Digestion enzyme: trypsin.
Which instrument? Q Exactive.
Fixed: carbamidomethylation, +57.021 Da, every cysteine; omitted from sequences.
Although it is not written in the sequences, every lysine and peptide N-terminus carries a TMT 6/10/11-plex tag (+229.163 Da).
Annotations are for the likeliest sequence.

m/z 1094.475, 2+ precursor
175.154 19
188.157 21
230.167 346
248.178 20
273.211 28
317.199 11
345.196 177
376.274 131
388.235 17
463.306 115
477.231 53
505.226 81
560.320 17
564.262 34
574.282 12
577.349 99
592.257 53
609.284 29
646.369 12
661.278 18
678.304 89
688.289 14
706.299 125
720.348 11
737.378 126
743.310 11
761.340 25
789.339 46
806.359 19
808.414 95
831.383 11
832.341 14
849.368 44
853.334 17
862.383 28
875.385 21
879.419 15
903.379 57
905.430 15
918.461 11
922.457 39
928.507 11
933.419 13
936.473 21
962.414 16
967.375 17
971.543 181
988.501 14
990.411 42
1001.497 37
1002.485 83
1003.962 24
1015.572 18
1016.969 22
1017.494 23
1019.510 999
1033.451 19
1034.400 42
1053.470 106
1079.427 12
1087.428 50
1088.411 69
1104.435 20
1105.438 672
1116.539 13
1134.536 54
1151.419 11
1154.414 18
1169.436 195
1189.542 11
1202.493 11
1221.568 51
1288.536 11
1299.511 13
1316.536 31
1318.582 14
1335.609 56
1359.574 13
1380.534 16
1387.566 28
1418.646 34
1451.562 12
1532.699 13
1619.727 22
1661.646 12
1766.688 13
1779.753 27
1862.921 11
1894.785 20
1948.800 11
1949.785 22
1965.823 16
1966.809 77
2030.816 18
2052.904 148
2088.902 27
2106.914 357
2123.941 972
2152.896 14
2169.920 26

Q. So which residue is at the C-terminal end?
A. Lysine, K.

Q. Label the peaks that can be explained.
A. {"376.274": "y1", "463.306": "y2", "577.349": "y3", "737.378": "y4", "808.414": "y5", "922.457": "y6", "1019.510": "y7", "1134.536": "y8", "1221.568": "y9", "1335.609": "y10", "345.196": "b1", "505.226": "b2", "592.257": "b3", "706.299": "b4", "853.334": "b5", "967.375": "b6", "1169.436": "b8", "1380.534": "b10", "1451.562": "b11", "560.320": "y3-NH3", "720.348": "y4-NH3", "905.430": "y6-NH3", "1001.497": "y7-H2O", "1002.485": "y7-NH3", "1318.582": "y10-NH3", "1418.646": "y11-CH4SO", "1532.699": "y12-CH4SO", "1619.727": "y13-CH4SO", "1779.753": "y14-CH4SO", "688.289": "b4-H2O", "789.339": "b5-CH4SO", "903.379": "b6-CH4SO", "990.411": "b7-CH4SO", "1105.438": "b8-CH4SO", "1151.419": "b8-H2O", "1202.493": "b9-CH4SO", "1316.536": "b10-CH4SO", "1387.566": "b11-CH4SO", "1661.646": "b13-CH4SO", "317.199": "a1", "477.231": "a2", "564.262": "a3", "678.304": "a4", "230.167": "cleaved tag"}

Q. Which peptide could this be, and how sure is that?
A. DCSNM[Oxidation]NSDPNACNSK (confident, 99%)

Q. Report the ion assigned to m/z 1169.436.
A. m/z 1169.436 is labelled b8, which refers to the first 8 residues (DCSNMNSD), charge 1+.

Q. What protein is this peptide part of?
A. Uncharacterized protein (NEMVEDRAFT_v1g203270, A7RWN6), residues 775 to 789; the same sequence is also encoded elsewhere (other genes: 1).

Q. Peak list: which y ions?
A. y1, y2, y3, y4, y5, y6, y7, y8, y9 and y10.